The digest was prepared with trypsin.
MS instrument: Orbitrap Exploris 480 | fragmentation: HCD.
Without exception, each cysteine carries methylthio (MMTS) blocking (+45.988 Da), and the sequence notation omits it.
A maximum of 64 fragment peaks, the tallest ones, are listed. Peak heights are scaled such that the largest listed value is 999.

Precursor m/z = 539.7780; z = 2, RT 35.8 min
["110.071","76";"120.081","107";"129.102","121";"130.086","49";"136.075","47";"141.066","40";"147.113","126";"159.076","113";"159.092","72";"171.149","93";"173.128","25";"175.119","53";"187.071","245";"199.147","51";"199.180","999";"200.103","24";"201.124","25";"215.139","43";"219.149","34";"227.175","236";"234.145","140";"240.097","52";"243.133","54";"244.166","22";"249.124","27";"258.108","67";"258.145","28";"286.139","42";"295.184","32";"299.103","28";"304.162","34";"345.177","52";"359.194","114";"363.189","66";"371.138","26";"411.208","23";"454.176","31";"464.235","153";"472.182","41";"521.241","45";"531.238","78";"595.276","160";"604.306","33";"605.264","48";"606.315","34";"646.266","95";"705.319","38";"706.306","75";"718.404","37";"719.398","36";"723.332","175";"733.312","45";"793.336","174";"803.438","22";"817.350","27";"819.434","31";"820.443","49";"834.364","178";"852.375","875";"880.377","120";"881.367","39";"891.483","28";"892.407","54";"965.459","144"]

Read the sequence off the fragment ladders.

At charge 2+, a precursor m/z of 539.7780 gives a neutral mass of 1077.541 Da.

Reading the y ions from the C-terminus, with water plus a proton (19.018) as the start:
y1 147.113: +128.095 = K
y2 234.145: +87.032 = S
y3 363.189: +129.044 = E
y4 464.235: +101.046 = T
y5 595.276: +131.041 = M
y6 723.332: +128.056 = Q
y7 852.375: +129.043 = E
y8 965.459: +113.084 = L/I
Mass difference, last y ion to MH+: 113.09 = L/I

Assigned peptide LIEQMTESK, theoretical mass 1077.538 Da. Caveat: nothing in these steps tells L from I.

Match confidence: 0.99
Assigned peaks: 129.102 [y1-H2O], 130.086 [y1-NH3], 147.113 [y1], 199.180 [a2], 215.139 [int(IE-CO)], 227.175 [b2], 234.145 [y2], 240.097 [int(EQ-H2O)], 243.133 [int(IE)], 258.108 [int(EQ)], 345.177 [y3-H2O], 363.189 [y3], 464.235 [y4], 595.276 [y5], 705.319 [y6-H2O], 706.306 [y6-NH3], 723.332 [y6], 834.364 [y7-H2O], 852.375 [y7], 965.459 [y8]